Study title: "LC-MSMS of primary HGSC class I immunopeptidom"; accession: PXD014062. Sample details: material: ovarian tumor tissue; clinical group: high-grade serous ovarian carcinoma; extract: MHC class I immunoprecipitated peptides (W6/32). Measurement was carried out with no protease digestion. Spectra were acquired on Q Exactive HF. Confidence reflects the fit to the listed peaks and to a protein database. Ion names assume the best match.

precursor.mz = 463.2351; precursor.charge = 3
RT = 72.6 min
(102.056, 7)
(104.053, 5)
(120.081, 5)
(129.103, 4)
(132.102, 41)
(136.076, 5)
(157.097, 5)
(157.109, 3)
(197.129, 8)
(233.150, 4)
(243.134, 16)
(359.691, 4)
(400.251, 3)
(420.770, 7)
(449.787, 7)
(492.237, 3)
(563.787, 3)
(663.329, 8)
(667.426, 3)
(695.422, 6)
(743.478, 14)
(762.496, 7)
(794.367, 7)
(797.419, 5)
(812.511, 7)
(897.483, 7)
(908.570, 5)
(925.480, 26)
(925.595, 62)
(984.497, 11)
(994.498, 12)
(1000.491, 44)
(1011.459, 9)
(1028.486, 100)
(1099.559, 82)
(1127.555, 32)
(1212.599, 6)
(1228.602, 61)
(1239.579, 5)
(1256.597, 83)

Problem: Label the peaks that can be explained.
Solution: 132.102: y1+; 797.419: b6+; 925.480: b7+; 1028.486: b8+; 1127.555: b9+; 1256.597: b10+; 243.134: y2-H2O+; 1011.459: b8-NH3+; 1239.579: b10-NH3+; 897.483: a7+; 1000.491: a8+; 1099.559: a9+; 1228.602: a10+; 102.056: imm E

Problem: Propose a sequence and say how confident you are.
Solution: RPRNWSQCVEL - near certain

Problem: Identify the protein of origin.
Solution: Ubiquitin-like modifier-activating enzyme 6 (UBA6, A0AVT1), residues 692 to 702.

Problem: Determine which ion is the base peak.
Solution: Identity of m/z 1028.486: b8+ - the first 8 residues (RPRNWSQC), charge 1+.

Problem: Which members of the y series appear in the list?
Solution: y1.